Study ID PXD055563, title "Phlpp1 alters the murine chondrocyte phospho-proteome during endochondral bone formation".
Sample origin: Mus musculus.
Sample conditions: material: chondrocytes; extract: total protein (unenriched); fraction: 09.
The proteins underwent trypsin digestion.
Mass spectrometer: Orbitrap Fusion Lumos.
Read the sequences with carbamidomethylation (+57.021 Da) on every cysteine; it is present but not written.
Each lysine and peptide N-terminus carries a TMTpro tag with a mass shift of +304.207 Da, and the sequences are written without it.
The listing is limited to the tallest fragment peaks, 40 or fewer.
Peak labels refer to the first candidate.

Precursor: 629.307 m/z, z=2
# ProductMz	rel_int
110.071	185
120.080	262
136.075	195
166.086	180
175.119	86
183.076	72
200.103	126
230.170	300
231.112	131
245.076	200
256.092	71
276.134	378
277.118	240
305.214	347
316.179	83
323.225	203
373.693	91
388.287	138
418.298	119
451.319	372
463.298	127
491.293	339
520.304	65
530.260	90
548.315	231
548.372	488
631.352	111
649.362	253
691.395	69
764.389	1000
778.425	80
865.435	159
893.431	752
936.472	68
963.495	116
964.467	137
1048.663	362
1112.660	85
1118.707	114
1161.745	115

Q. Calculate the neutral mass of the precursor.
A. Mass (neutral) 1256.599 Da, computed as (m/z − 1.00728) × 2.

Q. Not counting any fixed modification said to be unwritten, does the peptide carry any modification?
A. None to report.

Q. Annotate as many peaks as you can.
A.
166.086  y1
491.293  b1
548.315  b2
649.362  b3
764.389  b4
893.431  b5
964.467  b6
276.134  y2-H2O
277.118  y2-NH3
631.352  b3-H2O
463.298  a1
865.435  a5
936.472  a6
200.103  internal AQ
245.076  internal DE
120.080  immonium F
305.214  intact tag

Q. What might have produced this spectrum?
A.
  WGTDEAQF (0.99)

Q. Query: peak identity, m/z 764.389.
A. The signal at m/z 764.389 corresponds to b4, namely the first 4 residues (WGTD), charge 1+.